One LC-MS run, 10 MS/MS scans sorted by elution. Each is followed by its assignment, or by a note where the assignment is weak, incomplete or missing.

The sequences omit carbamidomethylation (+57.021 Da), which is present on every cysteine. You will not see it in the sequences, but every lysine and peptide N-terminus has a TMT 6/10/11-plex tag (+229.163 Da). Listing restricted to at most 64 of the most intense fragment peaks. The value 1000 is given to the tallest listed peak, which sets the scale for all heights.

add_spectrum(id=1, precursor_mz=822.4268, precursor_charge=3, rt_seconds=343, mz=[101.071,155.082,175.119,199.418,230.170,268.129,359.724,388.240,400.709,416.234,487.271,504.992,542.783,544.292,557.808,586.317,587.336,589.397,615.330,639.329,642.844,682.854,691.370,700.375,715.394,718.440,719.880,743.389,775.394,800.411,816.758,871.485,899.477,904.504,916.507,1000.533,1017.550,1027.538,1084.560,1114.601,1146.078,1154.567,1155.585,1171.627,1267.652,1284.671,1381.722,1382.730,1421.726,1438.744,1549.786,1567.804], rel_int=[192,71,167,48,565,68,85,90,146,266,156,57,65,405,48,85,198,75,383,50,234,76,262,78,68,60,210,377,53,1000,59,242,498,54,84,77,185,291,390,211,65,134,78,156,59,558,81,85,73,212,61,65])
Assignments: y1 +R at 175.119 | y3 +GK at 589.397 | y4 +E at 718.440 | y4^2+ at 359.724 | y6 +GE at 904.504 | y7 +P[+15.9949] at 1017.550 | y8 +P at 1114.601 | y8^2+ at 557.808 | y9 +G at 1171.627 | y9^2+ at 586.317 | y10 +P[+15.9949] at 1284.671 | y10^2+ at 642.844 | y11 +P at 1381.722 | y11^2+ at 691.370 | y12 +G at 1438.744 | y12^2+ at 719.880 | b2 +GE at 416.234 | b3 +A at 487.271 | b4 +G at 544.292 | b5 +A at 615.330 | b6 +Q at 743.389 | b7 +G at 800.411 | b8 +V at 899.477 | b9 +Q at 1027.538 | b10 +G at 1084.560 | b20^2+ at 1146.078 | y7-NH3 at 1000.533 | y10-NH3 at 1267.652 | y11-NH3^2+ at 682.854 | y12-NH3 at 1421.726 | y13-NH3 at 1549.786 | y13-NH3^2+ at 775.394 | a2 at 388.240 | a5 at 587.336 | a6 at 715.394 | a8 at 871.485 | prec-NH3^3+ at 816.758 | internal GP at 155.082 | internal GPP[+15.9949] at 268.129 | Q immonium at 101.071 | intact tag at 230.170 | y11 13C at 1382.730
Sequence: GEAGAQGVQGPP[+15.9949]GPP[+15.9949]GEEGKR - very likely
Elemental formula: C98[13C]8H171N29[15N]2O36; Precursor error: -5.1 ppm; Share of listed intensity explained: 91%; Protein match: Chihuahua (col1a1a, Q6U1J5); Position in protein: 433-453; Taxon: Danio rerio; Precursor neutral mass: 2464.259 Da; Residues whose order the peaks leave open: G1-E2, G16-E17, G19-K20

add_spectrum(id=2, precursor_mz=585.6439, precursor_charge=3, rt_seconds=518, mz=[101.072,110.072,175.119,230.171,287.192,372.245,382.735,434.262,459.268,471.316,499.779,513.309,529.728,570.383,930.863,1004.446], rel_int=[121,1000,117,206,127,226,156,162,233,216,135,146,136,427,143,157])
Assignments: y1 +R at 175.119 | y4 +VQG at 459.268 | b2 +AA at 372.245 | b3 +V at 471.316 | b4 +V at 570.383 | b6^2+ +HG at 382.735 | Q immonium at 101.072 | H immonium at 110.072 | intact tag at 230.171
Sequence: AAVVHGEMVGDVQGR via the M+1 peak - very likely
Elemental formula: C71[13C]4H125N22[15N]O23S; Share of listed intensity explained: 73%; Protein match: Complement C3a.1 precursor (c3a.1, A0A8M1P7C1); Position in protein: 1105-1119; Taxon: Danio rerio; Precursor neutral mass: 1753.910 Da (M+1 peak); Residues whose order the peaks leave open: A1-A2, H5-G6, E7-D11, V12-G14

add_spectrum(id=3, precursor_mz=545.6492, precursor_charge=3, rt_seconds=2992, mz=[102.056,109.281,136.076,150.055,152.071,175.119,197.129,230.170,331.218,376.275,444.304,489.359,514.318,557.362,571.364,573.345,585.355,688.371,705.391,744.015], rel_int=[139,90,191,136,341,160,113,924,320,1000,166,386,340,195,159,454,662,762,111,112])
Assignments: y1 +K at 376.275 | y2 +I at 489.359 | b1 +T at 331.218 | b2 +L at 444.304 | b3 +E at 573.345 | b4 +D at 688.371 | E immonium at 102.056 | intact tag at 230.170
Sequence: TLEDQLSEIK via the M+1 peak - near certain
Elemental formula: C66[13C]8H126N14[15N]2O24; Share of listed intensity explained: 61%; Precursor neutral mass: 1633.926 Da (M+1 peak); Residues whose order the peaks leave open: Q5-E8

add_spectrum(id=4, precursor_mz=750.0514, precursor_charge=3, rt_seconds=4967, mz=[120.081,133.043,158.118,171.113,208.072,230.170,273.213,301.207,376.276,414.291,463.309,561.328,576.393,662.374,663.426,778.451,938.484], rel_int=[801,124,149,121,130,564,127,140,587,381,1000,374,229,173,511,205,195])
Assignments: y1 +K at 376.276 | y2 +S at 463.309 | y3 +L at 576.393 | y4 +S at 663.426 | y5 +D at 778.451 | b1 +A at 301.207 | b2 +I at 414.291 | b3 +M[+15.9949] at 561.328 | b4 +T at 662.374 | b6 +FE at 938.484 | a1 at 273.213 | internal GL at 171.113 | F immonium at 120.081 | C(cam) immonium at 133.043 | intact tag at 230.170
Sequence: AIM[+15.9949]TFEEAGLCDSLSK via the M+2 peak - near certain
Elemental formula: C91[13C]8H162N20[15N]2O32S2; Share of listed intensity explained: 95%; Protein match: Probable ATP-dependent RNA helicase DDX4 isoform X1 (ddx4, A0AC58GIH0); Position in protein: 355-370; Taxon: Danio rerio; Precursor neutral mass: 2247.132 Da (M+2 peak); Residues whose order the peaks leave open: F5-E6, E7-C11

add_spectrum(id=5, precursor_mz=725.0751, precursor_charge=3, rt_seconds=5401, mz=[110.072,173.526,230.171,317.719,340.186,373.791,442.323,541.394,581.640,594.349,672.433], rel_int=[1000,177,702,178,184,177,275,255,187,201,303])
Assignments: y3 +SMK at 594.349 | b2 +VL at 442.323 | b3 +V at 541.394 | b4 +M at 672.433 | H immonium at 110.072 | intact tag at 230.171
Sequence: VLVMPVEGSHWLSMK via the M+2 peak - very likely
Elemental formula: C94[13C]8H165N21[15N]2O24S2; Share of listed intensity explained: 75%; Protein match: UDP-glucuronosyltransferase (ugt1b1, D3XD60); Position in protein: 31-45; Taxon: Danio rerio; Precursor neutral mass: 2172.203 Da (M+2 peak); Residues whose order the peaks leave open: V1-L2, P5-L12, S13-K15

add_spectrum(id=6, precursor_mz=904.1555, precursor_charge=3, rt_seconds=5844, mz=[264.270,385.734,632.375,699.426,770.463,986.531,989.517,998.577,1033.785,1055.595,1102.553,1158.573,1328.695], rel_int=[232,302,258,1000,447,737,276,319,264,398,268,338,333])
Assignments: y6 at 632.375 | y10 at 986.531 | y12 +GD at 1158.573 | y14 +GI at 1328.695 | b4 at 699.426 | b5 +A at 770.463 | b7 +ID at 998.577 | b8 +G at 1055.595
Sequence: EIINAIDGVGGLGIGDGAPEIVTGSR via the M+1 peak - very likely
Elemental formula: C114[13C]4H198N31[15N]O40; Share of listed intensity explained: 74%; Protein match: Dynein axonemal assembly factor 10 (dnaaf10, Q561Y0); Position in protein: 113-138; Taxon: Danio rerio; Precursor neutral mass: 2709.445 Da (M+1 peak); Residues whose order the peaks leave open: E1-N4, I6-D7, V9-L12, G13-I14, G15-D16, G17-E20, I21-R26

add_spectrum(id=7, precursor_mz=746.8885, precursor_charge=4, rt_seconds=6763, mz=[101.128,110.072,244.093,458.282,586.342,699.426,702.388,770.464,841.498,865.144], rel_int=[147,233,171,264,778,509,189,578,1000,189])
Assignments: y7 at 702.388 | b2 +VE at 458.282 | b3 +Q at 586.342 | b4 +I at 699.426 | b5 +A at 770.464 | b6 +A at 841.498 | internal NE at 244.093 | H immonium at 110.072
Sequence: VEQIAAIAQELNELDYHDAATVNAR via the M+1 peak - very likely
Elemental formula: C126[13C]4H208N35[15N]O44; Share of listed intensity explained: 92%; Protein match: Actinin alpha 3b (actn3b, Q8AX99); Position in protein: 462-486; Taxon: Danio rerio; Precursor neutral mass: 2983.525 Da (M+1 peak); Residues whose order the peaks leave open: V1-E2, I7-D18, A19-R25

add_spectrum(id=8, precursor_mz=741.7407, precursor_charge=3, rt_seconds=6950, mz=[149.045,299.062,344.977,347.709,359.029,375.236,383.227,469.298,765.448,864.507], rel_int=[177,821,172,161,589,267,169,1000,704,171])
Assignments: y3 +SIR at 375.236 | b3 +PAA at 469.298 | b6 +PQA at 765.448 | b7 +V at 864.507
Sequence: PAAPQAVQSVLEAELDSIR - toss-up
Precursor neutral mass: 2222.200 Da

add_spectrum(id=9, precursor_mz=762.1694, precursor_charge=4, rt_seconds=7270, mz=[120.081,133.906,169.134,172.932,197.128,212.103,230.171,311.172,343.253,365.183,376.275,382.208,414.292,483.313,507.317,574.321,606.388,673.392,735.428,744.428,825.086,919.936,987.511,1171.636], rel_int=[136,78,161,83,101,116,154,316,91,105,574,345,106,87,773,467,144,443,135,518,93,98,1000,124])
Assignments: y1 +K at 376.275 | y2 +M at 507.317 | y3 +V at 606.388 | y4 +E at 735.428 | b1 +L at 343.253 | b2 +A at 414.292 | b3 +C at 574.321 | b4 +V at 673.392 | b5 +A at 744.428 | b8 +AGD at 987.511 | b10 +LA at 1171.636 | internal PV-CO at 169.134 | internal PV at 197.128 | internal PVN at 311.172 | internal APVN at 382.208 | F immonium at 120.081 | intact tag at 230.171
Sequence: LACVAAGDLAPVNAFIGGLAAQEVMK via the M+1 peak - very likely
Elemental formula: C130[13C]8H228N32[15N]2O38S2; Share of listed intensity explained: 89%; Protein match: E1 ubiquitin-activating enzyme (uba1, A0A8M2B975); Position in protein: 386-411; Taxon: Danio rerio; Precursor neutral mass: 3044.648 Da (M+1 peak); Residues whose order the peaks leave open: A6-D8, L9-A10, P11-Q22

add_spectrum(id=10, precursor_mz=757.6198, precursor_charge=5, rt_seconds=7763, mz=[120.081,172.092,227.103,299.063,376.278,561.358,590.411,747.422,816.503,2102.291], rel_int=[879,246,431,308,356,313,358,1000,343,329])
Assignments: y1 +K at 376.278 | y3 +TI at 590.411 | y5 +PE at 816.503 | b3 +FLA at 561.358 | b5 +GE at 747.422 | internal PE at 227.103 | F immonium at 120.081
Sequence: FLAGEFTTPEFIQTLVIALQMVTADPETIK via the M+2 peak - toss-up
Precursor neutral mass: 3783.063 Da (M+2 peak)

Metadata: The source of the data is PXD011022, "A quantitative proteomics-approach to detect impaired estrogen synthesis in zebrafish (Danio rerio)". Sample origin: Danio rerio. Zebrafish were exposed for 21 days to the aromatase inhibitor fadrozole at 0, 0.1, 1 and 10 µg/L in a fish short-term reproduction assay to link aromatase inhibition with reproductive effects. Liver and gonad proteomes of each sex were quantified by TMT-6plex, with the dose groups and replicates pooled into one multiplexed run per tissue. The sample: material: testis; time: 21 days exposure. The peptides result from digestion with trypsin. For these measurements the instrument was Q Exactive.